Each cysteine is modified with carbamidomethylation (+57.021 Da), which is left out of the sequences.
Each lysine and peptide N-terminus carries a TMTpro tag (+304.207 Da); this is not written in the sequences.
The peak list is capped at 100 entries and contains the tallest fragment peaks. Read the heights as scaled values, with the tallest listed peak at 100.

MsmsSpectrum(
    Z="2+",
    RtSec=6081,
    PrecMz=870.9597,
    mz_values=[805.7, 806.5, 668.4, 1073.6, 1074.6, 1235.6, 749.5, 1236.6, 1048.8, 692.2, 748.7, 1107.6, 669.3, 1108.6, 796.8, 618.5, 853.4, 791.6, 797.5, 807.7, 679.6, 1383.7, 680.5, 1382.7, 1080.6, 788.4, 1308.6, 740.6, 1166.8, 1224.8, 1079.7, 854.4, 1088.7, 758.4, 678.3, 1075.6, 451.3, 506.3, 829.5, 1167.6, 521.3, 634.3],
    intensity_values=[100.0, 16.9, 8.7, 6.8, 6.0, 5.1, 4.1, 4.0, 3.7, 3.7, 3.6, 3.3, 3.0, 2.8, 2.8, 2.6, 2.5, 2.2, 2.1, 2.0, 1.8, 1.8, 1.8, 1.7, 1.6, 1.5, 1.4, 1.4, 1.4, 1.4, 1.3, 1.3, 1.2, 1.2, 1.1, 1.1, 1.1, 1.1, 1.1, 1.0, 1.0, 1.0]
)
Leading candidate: ESFPNDLQFNIL
Confidence in the match: fairly high
Not ruled out: none close
Mods: only the fixed ones | Monoisotopic mass: 1739.9055 Da | Matched intensity: 18% | Cleavages seen: 4 of 11 | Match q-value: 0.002 | Source protein: CLIP-associating protein 2 (CLASP2, O75122) | Location: 766-777 | Protein's organism: Homo sapiens | Observed mass: 1739.905 Da
Fragment matches: y4 (506.3); y5 (634.3); b3 (668.4); b3 isotope (669.3); y9 (1073.6); b7 (1107.6); b7 isotope (1108.6); b8 (1235.6); b8 isotope (1236.6); b9 (1382.7); b9 isotope (1383.7)

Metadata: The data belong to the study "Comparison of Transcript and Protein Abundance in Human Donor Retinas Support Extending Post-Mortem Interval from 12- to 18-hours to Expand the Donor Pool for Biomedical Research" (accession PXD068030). The material is from Homo sapiens. Sample details: material: retina (macular punch inferior to fovea); mixed in multiplex: post-mortem interval 12 h and 18 h, 7 donors; fraction: high pH fraction 25% acetonitrile. The proteins underwent trypsin digestion. The mass spectrometer used was Orbitrap Eclipse, with CID as the fragmentation method. MS2 resolution: low (0.5 m/z tolerance).